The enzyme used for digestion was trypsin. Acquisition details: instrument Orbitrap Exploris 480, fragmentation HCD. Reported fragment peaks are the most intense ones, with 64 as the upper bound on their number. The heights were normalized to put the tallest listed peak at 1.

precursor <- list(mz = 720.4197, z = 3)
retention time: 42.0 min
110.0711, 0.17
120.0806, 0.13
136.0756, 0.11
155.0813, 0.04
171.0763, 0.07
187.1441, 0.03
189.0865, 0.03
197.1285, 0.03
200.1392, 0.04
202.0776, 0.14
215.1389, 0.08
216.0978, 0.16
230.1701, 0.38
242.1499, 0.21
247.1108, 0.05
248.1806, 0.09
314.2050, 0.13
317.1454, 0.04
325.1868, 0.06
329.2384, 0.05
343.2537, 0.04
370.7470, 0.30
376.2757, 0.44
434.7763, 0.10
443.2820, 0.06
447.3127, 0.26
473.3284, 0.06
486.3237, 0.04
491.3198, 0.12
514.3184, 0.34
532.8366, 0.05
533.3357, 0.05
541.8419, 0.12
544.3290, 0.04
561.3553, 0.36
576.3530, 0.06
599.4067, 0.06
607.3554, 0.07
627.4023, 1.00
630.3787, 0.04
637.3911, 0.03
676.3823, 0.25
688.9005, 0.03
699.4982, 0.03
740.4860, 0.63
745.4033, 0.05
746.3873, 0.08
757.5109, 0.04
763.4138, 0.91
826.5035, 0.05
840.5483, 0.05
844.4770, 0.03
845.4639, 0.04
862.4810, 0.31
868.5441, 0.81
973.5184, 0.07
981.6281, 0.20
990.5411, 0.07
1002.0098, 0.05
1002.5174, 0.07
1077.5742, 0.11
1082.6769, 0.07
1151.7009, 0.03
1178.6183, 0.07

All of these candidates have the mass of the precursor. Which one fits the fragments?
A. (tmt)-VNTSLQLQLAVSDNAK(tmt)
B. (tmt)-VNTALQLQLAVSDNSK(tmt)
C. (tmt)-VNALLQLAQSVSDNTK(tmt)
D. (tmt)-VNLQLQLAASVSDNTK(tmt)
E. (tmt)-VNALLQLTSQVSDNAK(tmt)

Answer E: (tmt)-VNALLQLTSQVSDNAK(tmt). Compare the matched b and y ions: 9 for A, 4 for B, 9 for C, 3 for D and 17 for E.

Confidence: 0.99
Marked peaks: int. TS-H2O (171.0763), int. LT-CO (187.1441), int. TS (189.0865), int. LT-H2O (197.1285), int. LT (215.1389), int. SQ (216.0978), cleaved tag (230.1701), int. LQ (242.1499), int. TSQ (317.1454), b1 (329.2384), y1 (376.2757), b2 (443.2820), y2 (447.3127), a3 (486.3237), b3 (514.3184), y3-NH3 (544.3290), y3 (561.3553), a4 (599.4067), b4 (627.4023), y4 (676.3823), b5 (740.4860), y5-H2O (745.4033), y5-NH3 (746.3873), y5 (763.4138), a6 (840.5483), y6-H2O (844.4770), y6-NH3 (845.4639), y6 (862.4810), b6 (868.5441), y7-NH3 (973.5184), b7 (981.6281), y7 (990.5411), y8 (1077.5742), b8 (1082.6769), b9-H2O (1151.7009), y9 (1178.6183)